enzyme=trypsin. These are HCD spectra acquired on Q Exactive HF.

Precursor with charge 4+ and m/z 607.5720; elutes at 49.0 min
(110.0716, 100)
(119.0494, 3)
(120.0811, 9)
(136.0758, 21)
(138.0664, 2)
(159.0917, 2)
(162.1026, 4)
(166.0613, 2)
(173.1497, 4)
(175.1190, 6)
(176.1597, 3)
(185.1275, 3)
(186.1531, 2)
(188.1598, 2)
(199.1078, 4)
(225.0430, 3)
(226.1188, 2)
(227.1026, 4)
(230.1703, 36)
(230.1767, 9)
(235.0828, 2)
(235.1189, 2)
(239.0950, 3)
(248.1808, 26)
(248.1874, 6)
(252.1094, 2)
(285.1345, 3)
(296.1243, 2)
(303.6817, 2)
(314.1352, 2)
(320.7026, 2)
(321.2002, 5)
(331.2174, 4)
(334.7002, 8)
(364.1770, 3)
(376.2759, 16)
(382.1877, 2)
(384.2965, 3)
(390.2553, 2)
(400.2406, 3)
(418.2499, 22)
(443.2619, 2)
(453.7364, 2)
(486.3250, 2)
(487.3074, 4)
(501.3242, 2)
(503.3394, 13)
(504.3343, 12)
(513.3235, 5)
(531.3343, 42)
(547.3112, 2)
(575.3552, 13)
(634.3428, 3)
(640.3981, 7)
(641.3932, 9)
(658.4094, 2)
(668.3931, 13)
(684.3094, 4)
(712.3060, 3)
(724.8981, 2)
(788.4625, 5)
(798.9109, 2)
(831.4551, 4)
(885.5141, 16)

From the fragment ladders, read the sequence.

Charge 4+ and m/z 607.5720 put the neutral mass of the precursor at 2426.259 Da.

y ions in order from the C-terminus, measured from water plus a proton (19.018):
y1 376.2759: +357.2581 = K(+229.16)
y2 504.3343: +128.0584 = Q
y3 641.3932: +137.0589 = H
y4 788.4625: +147.0693 = F
y5 885.5141: +97.0516 = P
From the last y ion up to MH+: 1541.75 = a gap that this step does not resolve

b ions, from the N-terminus, starting at a proton (1.007):
b1 331.2174: +330.2101 = T with the terminal +229.16
b2 418.2499: +87.0325 = S
b3 531.3343: +113.0844 = L/I
b4 668.3931: +137.0588 = H
b5 831.4551: +163.0620 = Y

Given the precursor mass, the b ion at 831.4551 and the y ion at 885.5141 break bonds that are 711.30 apart: a gap that this step does not resolve

Combined: [TMT6plex]-TSLHY[gap 711.30]PFHQK[TMT6plex]. These steps give only the mass of each gap. L stands for leucine or isoleucine, which have the same mass.

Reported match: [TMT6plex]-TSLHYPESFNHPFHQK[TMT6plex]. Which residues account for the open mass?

711.30: PESFNH, 711.298 by calculation
Peptide mass: 2426.254 Da (calculated).

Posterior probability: 99%
Peak labels:
mz,ion
110.0716,Imm-H
120.0811,Imm-F
136.0758,Imm-Y
199.1078,PE-CO internal
227.1026,PE internal
230.1703,whole tag
235.1189,HP internal
252.1094,NH internal
285.1345,FH internal
296.1243,PES-H2O internal
314.1352,PES internal
321.2002,y3++
331.2174,b1+
334.7002,b4++
376.2759,y1+
382.1877,HPF internal
390.2553,a2+
400.2406,b2-H2O+
418.2499,b2+
443.2619,y5++
486.3250,y2-H2O+
487.3074,y2-NH3+
503.3394,a3+
504.3343,y2+
513.3235,b3-H2O+
531.3343,b3+
640.3981,a4+
641.3932,y3+
668.3931,b4+
712.3060,PESFNH internal
788.4625,y4+
798.9109,y11++
831.4551,b5+
885.5141,y5+